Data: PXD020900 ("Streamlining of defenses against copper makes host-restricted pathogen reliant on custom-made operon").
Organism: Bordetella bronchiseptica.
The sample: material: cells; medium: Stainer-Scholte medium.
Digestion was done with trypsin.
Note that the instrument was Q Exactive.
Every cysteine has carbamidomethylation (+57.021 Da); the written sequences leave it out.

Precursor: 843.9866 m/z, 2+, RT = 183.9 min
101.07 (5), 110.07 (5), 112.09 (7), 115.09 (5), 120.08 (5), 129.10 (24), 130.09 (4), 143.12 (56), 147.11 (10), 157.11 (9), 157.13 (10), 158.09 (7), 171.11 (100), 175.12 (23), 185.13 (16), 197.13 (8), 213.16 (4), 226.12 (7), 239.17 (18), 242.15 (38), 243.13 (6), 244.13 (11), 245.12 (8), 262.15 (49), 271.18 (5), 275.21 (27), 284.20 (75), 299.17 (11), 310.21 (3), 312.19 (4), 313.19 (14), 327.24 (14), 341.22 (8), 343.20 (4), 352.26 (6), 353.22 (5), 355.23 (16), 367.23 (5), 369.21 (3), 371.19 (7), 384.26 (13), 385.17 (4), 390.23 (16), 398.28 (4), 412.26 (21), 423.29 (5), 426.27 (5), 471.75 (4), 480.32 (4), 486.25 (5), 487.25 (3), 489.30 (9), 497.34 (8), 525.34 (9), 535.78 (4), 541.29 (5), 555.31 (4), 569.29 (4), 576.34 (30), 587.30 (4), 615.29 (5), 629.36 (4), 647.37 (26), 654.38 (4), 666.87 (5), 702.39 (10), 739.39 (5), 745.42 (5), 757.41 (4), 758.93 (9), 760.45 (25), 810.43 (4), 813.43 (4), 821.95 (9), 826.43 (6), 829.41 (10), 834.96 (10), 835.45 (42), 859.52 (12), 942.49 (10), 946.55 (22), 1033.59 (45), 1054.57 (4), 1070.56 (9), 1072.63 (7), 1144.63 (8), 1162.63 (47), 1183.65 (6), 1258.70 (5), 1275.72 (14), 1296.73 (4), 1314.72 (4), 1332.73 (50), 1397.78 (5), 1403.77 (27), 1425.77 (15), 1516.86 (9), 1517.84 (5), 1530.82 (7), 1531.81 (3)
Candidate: AVLAGLESSVLASVDKK
Chance of being right: 0.99
Elemental formula: C74H131N19O25
Monoisotopic mass: 1685.9564 Da
Precursor mass error: +1.4 ppm
Explained intensity: 66%
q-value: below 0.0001
Taxon: Bordetella bronchiseptica
Order not shown by the fragments: A1-V2
Peak assignments: y1 at 147.11, y2 at 275.21, y3 at 390.23, y4 at 489.30, y5 at 576.34, y6 at 647.37, y7 at 760.45, y8 at 859.52, y9 at 946.55, y10 at 1033.59, y11 at 1162.63, y12 at 1275.72, y13 at 1332.73, y13^2+ at 666.87, y14 at 1403.77, y14^2+ at 702.39, y15 at 1516.86, y15^2+ at 758.93, b2 at 171.11, b3 at 284.20, b4 at 355.23, b5 at 412.26, b6 at 525.34, b7 at 654.38, y1-H2O at 129.10, y1-NH3 at 130.09, y6-H2O at 629.36, y11-H2O at 1144.63, y13-H2O at 1314.72, b9-H2O at 810.43, a2 at 143.12, a4 at 327.24, a5 at 384.26, a6 at 497.34, int. LA-CO at 157.13, int. LA at 185.13, int. VL at 213.16, int. LAG at 242.15, int. LE at 243.13, int. DK at 244.13, int. VLAG at 341.22, int. VDK at 343.20, int. AGLE at 371.19
Probable second peptide in the scan: RGNTGETLIQLLESR (2+), giving y1 at 175.12, y2 at 262.15, b6 at 615.29, y6 at 745.42, b8 at 829.41, b9 at 942.49, b10 at 1070.56, y9 at 1072.63, b11 at 1183.65, y11 at 1258.70, b12 at 1296.73, b13 at 1425.77